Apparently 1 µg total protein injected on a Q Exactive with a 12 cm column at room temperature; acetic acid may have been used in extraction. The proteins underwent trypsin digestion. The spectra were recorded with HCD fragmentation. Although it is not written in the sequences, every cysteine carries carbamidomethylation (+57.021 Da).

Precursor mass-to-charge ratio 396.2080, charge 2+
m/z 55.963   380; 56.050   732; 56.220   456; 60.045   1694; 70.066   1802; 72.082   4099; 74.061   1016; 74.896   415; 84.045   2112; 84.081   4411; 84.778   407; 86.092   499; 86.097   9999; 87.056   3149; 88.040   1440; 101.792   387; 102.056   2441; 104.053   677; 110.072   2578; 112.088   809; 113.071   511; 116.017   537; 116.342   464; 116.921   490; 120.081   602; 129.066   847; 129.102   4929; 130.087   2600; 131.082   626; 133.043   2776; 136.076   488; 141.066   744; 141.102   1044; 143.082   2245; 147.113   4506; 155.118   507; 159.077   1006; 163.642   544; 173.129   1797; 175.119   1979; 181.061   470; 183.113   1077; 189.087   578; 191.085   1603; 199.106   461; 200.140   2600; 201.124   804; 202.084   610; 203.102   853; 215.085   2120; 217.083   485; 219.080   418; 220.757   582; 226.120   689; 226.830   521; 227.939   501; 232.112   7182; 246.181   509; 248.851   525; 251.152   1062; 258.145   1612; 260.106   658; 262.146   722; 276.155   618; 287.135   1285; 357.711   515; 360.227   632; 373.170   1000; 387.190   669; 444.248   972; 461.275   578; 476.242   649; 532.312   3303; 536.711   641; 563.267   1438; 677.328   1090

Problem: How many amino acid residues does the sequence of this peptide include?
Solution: Length: 7 residues.

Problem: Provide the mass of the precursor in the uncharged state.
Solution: First m/z − 1.00728, then × 2: 790.401 Da.

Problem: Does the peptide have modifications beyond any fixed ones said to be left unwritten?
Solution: None.

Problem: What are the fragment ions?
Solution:
147.113 y1 +K
246.181 y2 +V
360.227 y3 +N
461.275 y4 +T
532.312 y5 +A
260.106 b2 +CV
129.102 y1-H2O
130.087 y1-NH3
444.248 y4-NH3
258.145 y5-NH3²⁺
133.043 a1
232.112 a2
287.135 internal ATN
72.082 imm V
74.061 imm T
84.081 imm K-NH3
87.056 imm N

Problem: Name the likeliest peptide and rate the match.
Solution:
* CVATNVK (confidence 95%)

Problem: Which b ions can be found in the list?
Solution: b2.

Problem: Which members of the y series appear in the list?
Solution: y1, y2, y3, y4 and y5.